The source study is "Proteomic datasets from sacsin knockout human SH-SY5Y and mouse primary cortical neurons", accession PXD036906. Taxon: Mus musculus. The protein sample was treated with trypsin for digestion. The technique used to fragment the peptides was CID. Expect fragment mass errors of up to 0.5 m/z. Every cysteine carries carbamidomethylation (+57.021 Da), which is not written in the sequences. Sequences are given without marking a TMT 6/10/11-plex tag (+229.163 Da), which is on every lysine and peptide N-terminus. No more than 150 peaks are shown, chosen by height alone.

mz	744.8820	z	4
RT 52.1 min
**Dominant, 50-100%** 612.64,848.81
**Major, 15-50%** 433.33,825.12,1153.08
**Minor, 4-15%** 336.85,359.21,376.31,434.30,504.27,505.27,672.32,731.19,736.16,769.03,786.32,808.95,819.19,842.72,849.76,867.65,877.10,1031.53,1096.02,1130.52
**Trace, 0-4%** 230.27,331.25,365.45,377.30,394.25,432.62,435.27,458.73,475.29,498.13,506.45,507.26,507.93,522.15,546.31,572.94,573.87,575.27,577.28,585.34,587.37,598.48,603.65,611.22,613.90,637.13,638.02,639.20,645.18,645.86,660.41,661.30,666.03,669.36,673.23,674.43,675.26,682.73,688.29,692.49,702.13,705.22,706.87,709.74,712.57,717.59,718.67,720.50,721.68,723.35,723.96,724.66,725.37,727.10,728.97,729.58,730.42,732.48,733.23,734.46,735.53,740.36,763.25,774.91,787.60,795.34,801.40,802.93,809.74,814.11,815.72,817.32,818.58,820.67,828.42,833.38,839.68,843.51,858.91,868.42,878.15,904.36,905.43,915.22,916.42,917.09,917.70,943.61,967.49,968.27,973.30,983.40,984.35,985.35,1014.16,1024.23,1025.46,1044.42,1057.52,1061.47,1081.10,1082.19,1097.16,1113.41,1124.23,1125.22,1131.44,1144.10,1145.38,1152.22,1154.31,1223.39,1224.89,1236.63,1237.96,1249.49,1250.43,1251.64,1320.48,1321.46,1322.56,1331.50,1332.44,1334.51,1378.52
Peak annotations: 376.31 = y1; 433.33 = y2; 504.27 = y3; 575.27 = y4; 672.32 = y5; 336.85 = y5++; 729.58 = y6; 786.32 = y7; 612.64 = b9++; 1320.48 = b10; 808.95 = b13++; 967.49 = b16++; 1031.53 = b17++; 1096.02 = b18++; 359.21 = y1-NH3; 1153.08 = b20++ or y21-H2O++; 377.30 = y1 13C; 434.30 = y2 13C; 505.27 = y3 13C; 673.23 = y5 13C; 1321.46 = b10 13C
Call: TEGHEETPLPPAQSQ[+0.9840]TQEGGPAAGK
Confidence in the match: toss-up, 40%
Other possibilities: TEGHEETPLPPAQSQTQ[+0.9840]EGGPAAGK (long shot, 10%); TEGHEETPLPPAQ[+0.9840]SQTQEGGPAAGK (long shot, 10%); TEGHEETPLPPAQSQTQEGGPAAGK isolated at M+1 (long shot, 5%); none of these (long shot, 35%)
Measured neutral mass: 2975.499 Da